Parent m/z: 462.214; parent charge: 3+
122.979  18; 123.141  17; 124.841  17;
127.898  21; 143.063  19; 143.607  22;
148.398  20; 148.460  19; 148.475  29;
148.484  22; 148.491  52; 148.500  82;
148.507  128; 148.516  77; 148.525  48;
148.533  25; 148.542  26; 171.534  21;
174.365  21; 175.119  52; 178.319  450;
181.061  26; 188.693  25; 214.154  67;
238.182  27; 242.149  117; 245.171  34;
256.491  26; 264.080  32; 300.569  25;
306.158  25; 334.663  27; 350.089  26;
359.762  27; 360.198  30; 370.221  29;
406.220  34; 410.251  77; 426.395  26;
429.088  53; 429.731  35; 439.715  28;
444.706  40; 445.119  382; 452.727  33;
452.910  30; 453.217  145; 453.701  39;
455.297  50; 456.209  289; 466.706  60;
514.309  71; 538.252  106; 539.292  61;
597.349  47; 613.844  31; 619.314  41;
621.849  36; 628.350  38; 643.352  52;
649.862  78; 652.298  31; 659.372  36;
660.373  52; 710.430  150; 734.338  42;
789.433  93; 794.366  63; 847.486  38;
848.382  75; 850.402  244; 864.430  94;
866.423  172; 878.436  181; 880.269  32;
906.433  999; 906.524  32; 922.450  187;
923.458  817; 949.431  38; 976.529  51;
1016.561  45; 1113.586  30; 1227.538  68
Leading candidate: RADTSADNTFMR (0.90)
Mods: none; Formula: C55H89N19O21S; Bond coverage: 8 of 11; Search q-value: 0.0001; Measured neutral mass: 1383.620 Da; Order taken from the database: R1-A2, T4-A6
Ions assigned: y1 = 175.119, y2 = 306.158, y5^2 = 334.663, z4 = 538.252, z5 = 652.298, b9^2 = 466.706, c2 = 245.171, c3 = 360.198, c6 = 619.314, c7 = 734.338, c8 = 848.382, c9 = 949.431, c11 = 1227.538, parent-H2O^3 = 456.209

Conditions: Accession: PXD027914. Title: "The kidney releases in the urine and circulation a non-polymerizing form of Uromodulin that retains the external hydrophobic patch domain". The sample: organism: Homo sapiens; method: Orbitrap Fusion Lumos, trypsin digest, EThcD. The protease used was trypsin. The fragmentation method was EThcD.